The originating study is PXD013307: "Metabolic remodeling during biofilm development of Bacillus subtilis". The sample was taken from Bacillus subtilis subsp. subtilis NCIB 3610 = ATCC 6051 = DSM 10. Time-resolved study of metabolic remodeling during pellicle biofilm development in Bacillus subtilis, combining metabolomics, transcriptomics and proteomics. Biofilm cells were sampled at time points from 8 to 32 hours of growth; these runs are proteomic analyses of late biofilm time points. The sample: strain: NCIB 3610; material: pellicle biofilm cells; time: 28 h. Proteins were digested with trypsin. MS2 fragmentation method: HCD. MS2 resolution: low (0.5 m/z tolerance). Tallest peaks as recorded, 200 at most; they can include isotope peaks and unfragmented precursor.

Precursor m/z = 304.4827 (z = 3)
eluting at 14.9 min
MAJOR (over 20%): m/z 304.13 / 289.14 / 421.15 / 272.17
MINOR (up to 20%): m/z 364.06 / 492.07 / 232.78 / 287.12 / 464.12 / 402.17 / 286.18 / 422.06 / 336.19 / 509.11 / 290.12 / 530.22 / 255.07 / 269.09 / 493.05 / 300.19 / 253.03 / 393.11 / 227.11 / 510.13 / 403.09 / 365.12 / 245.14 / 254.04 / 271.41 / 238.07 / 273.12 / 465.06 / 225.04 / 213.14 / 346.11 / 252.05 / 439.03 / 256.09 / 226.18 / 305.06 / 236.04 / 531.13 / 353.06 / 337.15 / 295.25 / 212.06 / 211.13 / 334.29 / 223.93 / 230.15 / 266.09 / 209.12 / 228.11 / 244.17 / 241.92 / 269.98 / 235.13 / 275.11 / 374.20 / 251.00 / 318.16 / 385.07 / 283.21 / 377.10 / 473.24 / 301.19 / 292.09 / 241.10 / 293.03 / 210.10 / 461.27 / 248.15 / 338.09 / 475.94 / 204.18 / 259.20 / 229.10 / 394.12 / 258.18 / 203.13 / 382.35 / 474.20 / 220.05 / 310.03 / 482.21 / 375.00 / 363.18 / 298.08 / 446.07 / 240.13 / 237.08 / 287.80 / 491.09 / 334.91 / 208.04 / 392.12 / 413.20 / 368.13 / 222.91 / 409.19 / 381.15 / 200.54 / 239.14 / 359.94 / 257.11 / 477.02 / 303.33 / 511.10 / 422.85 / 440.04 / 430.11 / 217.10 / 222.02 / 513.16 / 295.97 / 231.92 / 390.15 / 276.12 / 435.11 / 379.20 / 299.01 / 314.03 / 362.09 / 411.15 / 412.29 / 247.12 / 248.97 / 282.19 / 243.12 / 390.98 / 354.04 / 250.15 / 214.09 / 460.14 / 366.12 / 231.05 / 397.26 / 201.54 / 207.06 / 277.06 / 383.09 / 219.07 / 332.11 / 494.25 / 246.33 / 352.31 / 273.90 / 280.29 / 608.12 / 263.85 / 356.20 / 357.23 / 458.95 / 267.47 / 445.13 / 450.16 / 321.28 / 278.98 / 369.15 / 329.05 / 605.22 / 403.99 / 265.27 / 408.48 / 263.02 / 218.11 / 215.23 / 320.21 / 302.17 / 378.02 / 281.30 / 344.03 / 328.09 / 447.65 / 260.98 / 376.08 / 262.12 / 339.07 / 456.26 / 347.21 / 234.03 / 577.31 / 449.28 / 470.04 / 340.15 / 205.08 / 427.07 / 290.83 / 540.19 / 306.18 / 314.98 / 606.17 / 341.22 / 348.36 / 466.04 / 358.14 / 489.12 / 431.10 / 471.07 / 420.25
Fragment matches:
289.14,y2
402.17,y3
473.24,y4
530.22,y5
439.03,b4
364.06,b3-H2O
365.12,b3-H2O isotope
440.04,b4 isotope
531.13,y5 isotope
Interpretation: EDHGAINR [0.95]
Modified residues: none | Molecular formula: C36H58N14O14 | Precursor error: +0.6 ppm | Share of listed intensity explained: 18% | Order not fixed by the main ion series: E1-H3, N7-R8